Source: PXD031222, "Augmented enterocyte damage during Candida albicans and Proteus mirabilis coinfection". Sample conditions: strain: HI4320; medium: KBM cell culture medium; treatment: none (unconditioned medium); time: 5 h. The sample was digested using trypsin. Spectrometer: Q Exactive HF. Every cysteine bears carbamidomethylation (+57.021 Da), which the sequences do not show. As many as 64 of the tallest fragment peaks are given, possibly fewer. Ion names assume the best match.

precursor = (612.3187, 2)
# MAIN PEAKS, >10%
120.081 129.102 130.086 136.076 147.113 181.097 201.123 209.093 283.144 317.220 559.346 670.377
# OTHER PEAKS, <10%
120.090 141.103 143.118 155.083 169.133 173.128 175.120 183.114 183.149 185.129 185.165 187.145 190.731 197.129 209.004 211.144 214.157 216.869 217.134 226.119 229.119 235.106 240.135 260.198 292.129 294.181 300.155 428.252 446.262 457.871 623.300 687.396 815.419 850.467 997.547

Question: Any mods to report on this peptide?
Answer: Negative.

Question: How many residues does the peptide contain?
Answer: Residues: 10.

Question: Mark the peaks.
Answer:
- 147.11: y1
- 260.20: y2
- 317.22: y3
- 446.26: y4
- 559.35: y5
- 687.40: y6
- 850.47: y7
- 997.55: y8
- 129.10: y1-H2O
- 130.09: y1-NH3
- 428.25: y4-H2O
- 670.38: y6-NH3
- 209.09: b2-H2O
- 292.13: int YQ
- 300.16: int IEG
- 120.08: Imm-F
- 136.08: Imm-Y

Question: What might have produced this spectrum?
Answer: EPFYQIEGLK 0.99

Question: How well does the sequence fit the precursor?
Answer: The theoretical value, m/z 612.3190, yields a relative error of -0.4 ppm.

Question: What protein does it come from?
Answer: 23S rRNA (uracil(1939)-C(5))-methyltransferase RlmD (rlmD, B4EUF2, Proteus mirabilis), residues 255 to 264.

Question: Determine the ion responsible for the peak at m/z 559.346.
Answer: The peak at m/z 559.346 is y5: the last 5 residues (IEGLK), charge 1+.